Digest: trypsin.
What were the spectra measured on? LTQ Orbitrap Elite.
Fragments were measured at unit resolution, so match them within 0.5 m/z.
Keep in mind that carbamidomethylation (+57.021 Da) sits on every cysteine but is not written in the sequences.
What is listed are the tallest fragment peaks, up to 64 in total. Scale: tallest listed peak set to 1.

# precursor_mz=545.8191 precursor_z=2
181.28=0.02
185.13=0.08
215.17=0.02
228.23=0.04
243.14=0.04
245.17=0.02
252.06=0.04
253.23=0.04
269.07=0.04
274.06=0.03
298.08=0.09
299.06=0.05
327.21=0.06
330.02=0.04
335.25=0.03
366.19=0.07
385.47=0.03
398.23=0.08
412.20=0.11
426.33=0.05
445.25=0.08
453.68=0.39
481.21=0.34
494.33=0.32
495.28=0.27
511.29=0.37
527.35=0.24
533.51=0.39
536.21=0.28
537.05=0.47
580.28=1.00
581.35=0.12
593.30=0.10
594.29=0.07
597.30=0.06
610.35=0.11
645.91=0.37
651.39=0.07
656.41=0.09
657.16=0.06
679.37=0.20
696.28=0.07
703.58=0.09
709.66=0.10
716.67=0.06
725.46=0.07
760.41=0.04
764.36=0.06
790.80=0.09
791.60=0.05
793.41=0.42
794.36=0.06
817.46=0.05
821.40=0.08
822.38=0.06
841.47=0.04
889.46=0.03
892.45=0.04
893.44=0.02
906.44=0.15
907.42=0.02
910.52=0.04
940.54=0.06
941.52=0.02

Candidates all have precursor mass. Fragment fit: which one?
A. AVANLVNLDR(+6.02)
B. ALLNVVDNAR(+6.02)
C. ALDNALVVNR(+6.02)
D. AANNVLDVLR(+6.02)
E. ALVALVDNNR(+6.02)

B
Matched b and y ions per candidate: 2 for A, 16 for B, 6 for C, 2 for D and 5 for E.

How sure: 99%
Annotated peaks:
252.06 → y2
366.19 → y3
481.21 → y4
580.28 → y5
679.37 → y6
793.41 → y7
906.44 → y8
453.68 → y8++
185.13 → b2
298.08 → b3
412.20 → b4
511.29 → b5
610.35 → b6
725.46 → b7
910.52 → b9
889.46 → y8-NH3
593.30 → b6-NH3
821.40 → b8-H2O
892.45 → b9-H2O
537.05 → parent-H2O++
581.35 → y5 isotope
794.36 → y7 isotope
907.42 → y8 isotope